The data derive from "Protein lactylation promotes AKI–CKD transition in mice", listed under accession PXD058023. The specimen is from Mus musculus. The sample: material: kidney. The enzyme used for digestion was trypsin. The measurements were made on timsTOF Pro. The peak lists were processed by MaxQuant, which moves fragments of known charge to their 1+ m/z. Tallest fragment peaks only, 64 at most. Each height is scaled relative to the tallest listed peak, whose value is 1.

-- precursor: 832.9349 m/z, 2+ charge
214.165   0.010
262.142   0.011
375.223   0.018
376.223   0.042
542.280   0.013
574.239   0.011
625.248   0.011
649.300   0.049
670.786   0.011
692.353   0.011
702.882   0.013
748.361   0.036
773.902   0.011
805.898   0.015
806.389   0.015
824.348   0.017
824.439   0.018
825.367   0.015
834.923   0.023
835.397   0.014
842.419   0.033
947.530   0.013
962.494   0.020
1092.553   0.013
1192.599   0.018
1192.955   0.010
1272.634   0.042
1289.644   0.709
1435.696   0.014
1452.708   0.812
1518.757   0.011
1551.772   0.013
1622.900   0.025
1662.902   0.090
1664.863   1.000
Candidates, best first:
- IVYPTEK(+86.04)VNC(+57.02)LDK, 90%
Molecular formula: C74H121N17O24S
Calculated monoisotopic mass: 1663.8491 Da
Intensity explained: 88%
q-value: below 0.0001
Precursor neutral mass: 1663.855 Da
Ion assignments: {"1664.86": "parent", "1452.71": "y11", "1289.64": "y10", "649.30": "y5", "376.22": "b3", "1272.63": "b10-H2O", "748.36": "y6", "962.49": "y7", "375.22": "y3", "1192.60": "y9", "1435.70": "y11-NH3", "542.28": "internal PTEK(+86.04)", "1551.77": "y12", "1518.76": "b12", "262.14": "y2"}